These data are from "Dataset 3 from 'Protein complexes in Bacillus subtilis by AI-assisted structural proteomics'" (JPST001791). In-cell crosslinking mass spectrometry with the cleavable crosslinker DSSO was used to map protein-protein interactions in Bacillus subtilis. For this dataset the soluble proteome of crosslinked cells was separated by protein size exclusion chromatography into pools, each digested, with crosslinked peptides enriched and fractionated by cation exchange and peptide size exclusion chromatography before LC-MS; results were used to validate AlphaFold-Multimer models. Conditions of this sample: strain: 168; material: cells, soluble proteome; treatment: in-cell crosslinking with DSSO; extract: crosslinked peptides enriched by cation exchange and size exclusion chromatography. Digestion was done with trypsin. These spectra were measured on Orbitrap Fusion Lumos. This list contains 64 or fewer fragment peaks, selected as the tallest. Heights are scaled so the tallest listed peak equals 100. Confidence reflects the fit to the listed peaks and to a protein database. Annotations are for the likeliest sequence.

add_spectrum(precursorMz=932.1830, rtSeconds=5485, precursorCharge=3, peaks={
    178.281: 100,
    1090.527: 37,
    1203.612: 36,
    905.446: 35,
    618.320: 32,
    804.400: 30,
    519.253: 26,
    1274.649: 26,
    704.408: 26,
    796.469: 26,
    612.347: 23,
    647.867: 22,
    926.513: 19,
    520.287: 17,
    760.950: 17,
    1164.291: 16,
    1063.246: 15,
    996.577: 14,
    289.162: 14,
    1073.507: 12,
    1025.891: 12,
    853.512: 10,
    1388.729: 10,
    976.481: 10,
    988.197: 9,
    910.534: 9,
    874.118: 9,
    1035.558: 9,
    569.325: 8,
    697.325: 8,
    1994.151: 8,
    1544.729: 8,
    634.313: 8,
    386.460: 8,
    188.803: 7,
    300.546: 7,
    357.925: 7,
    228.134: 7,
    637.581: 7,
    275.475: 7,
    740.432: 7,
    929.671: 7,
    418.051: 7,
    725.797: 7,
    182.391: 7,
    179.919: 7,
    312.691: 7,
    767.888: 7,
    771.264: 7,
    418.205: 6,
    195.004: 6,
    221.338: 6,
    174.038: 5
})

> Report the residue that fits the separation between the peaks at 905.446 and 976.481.
The interval measures 71.035 and matches alanine (A), residue mass 71.037.

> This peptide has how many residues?
Residues: 25.

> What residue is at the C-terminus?
R = arginine.

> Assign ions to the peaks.
289.162,y2 +NR
418.205,y3 +E
519.253,y4 +T
618.320,y5 +V
804.400,y6 +W
905.446,y7 +T
976.481,y8 +A
1090.527,y9 +N
1203.612,y10 +I
1274.649,y11 +A
612.347,b11^2
647.867,b12^2 +A
704.408,b13^2 +I
760.950,b14^2 +L
796.469,b15^2 +A
1073.507,y9-NH3
926.513,precursor-NH3^3
228.134,int. IN
569.325,int. PLKET

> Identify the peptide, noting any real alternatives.
LAPLKETVIEEAILAINATWVTENR, 0.99